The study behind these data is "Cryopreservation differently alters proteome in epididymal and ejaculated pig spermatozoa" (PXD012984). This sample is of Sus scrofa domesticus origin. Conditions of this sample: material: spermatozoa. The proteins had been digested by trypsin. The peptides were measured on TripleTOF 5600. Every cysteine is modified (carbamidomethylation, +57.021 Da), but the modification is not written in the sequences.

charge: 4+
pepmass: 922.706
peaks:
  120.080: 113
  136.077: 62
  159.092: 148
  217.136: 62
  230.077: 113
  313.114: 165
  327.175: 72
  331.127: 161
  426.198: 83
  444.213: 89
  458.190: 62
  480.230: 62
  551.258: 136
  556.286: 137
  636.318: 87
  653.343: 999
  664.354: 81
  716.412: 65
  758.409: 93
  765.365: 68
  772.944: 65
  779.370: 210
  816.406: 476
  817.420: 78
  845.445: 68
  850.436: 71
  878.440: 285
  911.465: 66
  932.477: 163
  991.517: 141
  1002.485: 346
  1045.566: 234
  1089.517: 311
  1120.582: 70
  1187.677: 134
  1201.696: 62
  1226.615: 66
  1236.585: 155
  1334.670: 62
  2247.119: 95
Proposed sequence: DNTIPNKQITASSFYRTWGLSAFSWYPFYAR - 0.90
Modified residues: none; Backbone bonds with an ion: 10 of 30; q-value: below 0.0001
Peak annotations:
653.343 y5+
816.406 y6+
1002.485 y7+
1089.517 y8+
313.114 b3-H2O+
331.127 b3+
1236.585 y9+
159.092 W immonium
556.286 y4+
120.080 F immonium
230.077 b2+
444.213 b4+
636.318 y5-NH3+
426.198 b4-H2O+
327.175 y5++
1226.615 b22++
911.465 b8+
136.077 Y immonium
1334.670 b24-H2O++